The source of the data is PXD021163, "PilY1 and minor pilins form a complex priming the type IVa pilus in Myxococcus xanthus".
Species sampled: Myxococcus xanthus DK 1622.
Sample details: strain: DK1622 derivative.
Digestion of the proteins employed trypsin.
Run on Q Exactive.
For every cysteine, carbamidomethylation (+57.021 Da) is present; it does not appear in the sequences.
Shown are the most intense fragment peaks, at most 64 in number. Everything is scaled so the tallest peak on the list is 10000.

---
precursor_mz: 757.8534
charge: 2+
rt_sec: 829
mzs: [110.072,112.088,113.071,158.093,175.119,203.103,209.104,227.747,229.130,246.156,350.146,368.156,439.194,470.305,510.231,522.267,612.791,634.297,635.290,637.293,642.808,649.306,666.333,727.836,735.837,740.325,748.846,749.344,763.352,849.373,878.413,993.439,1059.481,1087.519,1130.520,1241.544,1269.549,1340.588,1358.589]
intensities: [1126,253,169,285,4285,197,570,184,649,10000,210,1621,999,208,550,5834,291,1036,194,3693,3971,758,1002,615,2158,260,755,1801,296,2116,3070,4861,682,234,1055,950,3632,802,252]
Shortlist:
1. TEHAARPDDFEAR [secure, 99%]
Modifications: none | Share of listed intensity explained: 91% | Bonds covered: 9 of 12 | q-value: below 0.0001 | Protein match: Long-chain-fatty-acid--CoA ligase (MXAN_2959, Q1D855) | Neutral mass: 1513.692 Da | Order not fixed by the main ion series: T1-E2, P7-D8, F10-E11
Annotation:
y1	175.119
y2	246.156
y4	522.267
y5	637.293
y7	849.373
y11^2	642.808
b3	368.156
b4	439.194
b5	510.231
b6	666.333
b8	878.413
b9	993.439
b11	1269.549
b12	1340.588
y1-NH3	158.093
y2-NH3	229.130
y9-NH3	1059.481
y10-NH3	1130.520
y11-NH3^2	634.297
b3-H2O	350.146
b6-NH3	649.306
a2	203.103
prec-H2O^2	748.846
prec-NH3^2	749.344
internal HA	209.104
immonium H	110.072
immonium R-NH3	112.088